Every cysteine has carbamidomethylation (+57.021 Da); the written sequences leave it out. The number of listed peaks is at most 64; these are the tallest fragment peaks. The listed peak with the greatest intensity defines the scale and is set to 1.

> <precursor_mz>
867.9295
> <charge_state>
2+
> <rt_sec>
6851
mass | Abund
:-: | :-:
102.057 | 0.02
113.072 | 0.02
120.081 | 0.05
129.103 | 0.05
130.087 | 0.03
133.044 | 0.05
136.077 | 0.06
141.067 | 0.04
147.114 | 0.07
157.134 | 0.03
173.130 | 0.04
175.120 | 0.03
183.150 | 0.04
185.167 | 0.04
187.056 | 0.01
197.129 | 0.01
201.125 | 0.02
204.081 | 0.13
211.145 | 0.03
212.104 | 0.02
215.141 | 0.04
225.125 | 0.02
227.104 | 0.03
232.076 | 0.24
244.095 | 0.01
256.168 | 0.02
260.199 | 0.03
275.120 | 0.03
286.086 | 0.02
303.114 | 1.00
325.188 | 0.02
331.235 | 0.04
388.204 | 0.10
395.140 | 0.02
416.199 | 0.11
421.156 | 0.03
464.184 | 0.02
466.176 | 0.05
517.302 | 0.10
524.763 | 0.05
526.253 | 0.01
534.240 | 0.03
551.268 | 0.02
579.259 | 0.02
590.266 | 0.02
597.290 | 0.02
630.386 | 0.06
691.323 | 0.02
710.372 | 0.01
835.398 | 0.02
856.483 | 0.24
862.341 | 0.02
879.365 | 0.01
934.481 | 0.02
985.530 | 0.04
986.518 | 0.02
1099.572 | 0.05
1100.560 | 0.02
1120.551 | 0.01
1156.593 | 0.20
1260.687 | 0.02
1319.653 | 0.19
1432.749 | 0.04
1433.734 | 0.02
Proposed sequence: CAAIYGNEPEIGEALK (confidence 99%)
Monoisotopic mass: 1733.8294 Da
Explained intensity: 78%
Bond coverage: 12 of 15
Source protein: Aldo-keto reductase family 1 member A1 (AKR1A1, P14550)
Residues: 46-61
Precursor neutral mass: 1733.844 Da
Matched peaks: 147.114 is y1 | 260.199 is y2 | 331.235 is y3 | 517.302 is y5 | 630.386 is y6 | 856.483 is y8 | 985.530 is y9 | 1099.572 is y10 | 1156.593 is y11 | 1319.653 is y12 | 1432.749 is y13 | 232.076 is b2 | 303.114 is b3 | 416.199 is b4 | 579.259 is b5 | 879.365 is b8 | 129.103 is y1-H2O | 130.087 is y1-NH3 | 862.341 is b8-NH3 | 133.044 is a1 | 204.081 is a2 | 275.120 is a3 | 388.204 is a4 | 551.268 is a5 | 227.104 is int(EP) | 244.095 is int(NE) | 256.168 is int(AAI) | 464.184 is int(YGNE) | 526.253 is int(PEIGE) | 597.290 is int(PEIGEA) | 102.057 is imm E | 136.077 is imm Y

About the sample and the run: In terms of species, the sample is from Homo sapiens. Conditions of this sample: method: Q Exactive, LC-MS/MS. Fragmentation was done with HCD.